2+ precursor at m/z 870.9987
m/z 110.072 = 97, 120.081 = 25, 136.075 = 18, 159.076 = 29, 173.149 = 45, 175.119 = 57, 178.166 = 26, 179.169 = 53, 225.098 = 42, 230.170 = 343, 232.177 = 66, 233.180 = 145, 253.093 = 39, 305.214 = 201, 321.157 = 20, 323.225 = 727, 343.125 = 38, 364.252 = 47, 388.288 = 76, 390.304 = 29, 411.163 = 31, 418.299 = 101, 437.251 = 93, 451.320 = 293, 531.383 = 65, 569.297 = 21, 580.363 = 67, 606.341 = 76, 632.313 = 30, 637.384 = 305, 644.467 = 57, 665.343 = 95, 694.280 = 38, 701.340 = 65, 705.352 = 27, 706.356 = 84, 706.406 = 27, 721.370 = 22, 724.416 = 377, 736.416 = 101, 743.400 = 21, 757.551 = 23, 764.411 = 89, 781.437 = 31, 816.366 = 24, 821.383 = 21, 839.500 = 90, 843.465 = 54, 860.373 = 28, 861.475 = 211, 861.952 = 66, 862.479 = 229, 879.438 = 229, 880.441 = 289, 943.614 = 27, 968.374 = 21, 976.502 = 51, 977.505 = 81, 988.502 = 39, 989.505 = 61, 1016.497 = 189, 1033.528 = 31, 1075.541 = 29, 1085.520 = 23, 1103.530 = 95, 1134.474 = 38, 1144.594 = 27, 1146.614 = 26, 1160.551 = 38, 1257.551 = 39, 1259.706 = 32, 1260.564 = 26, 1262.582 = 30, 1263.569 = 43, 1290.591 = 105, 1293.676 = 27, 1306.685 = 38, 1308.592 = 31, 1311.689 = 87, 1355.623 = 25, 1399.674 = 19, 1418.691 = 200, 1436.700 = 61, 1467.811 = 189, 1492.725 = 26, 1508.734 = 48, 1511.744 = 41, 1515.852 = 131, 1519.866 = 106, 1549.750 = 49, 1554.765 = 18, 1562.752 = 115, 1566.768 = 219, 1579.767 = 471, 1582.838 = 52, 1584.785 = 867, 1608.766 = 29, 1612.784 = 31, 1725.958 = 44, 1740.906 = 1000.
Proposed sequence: (tmtpro)-LLILADM(ox)VDVYR
Certainty: good, 90%
Mods: a TMTpro tag on the N-terminus and oxidation on M7
Formula: C73[13C]7H134N16[15N]2O22S
Mass error: +0.7 ppm
Matched intensity: 10%
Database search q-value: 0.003
Assigned peaks:
862.479  prec-NH3 2+
305.214  tag ion
418.299  b1
437.251  y3
531.383  b2
644.467  b3
175.119  y1
1259.706  y11-CH4SO
1033.528  y9-CH4SO
390.304  a1
943.614  b6
1146.614  y10-CH4SO
757.551  b4
321.157  y2-NH3
136.075  immonium Y

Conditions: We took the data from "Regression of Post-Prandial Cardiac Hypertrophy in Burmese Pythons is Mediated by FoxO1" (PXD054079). The sample was prepared from Python bivittatus. Conditions of this sample: material: heart ventricle tissue; mixed: pooled feeding timepoints (TMT multiplex). Protease for the digest: trypsin. Data acquired on Q Exactive HF-X. These are deconvoluted peaks, so an ion of higher charge, the precursor included, can appear at its 1+ m/z.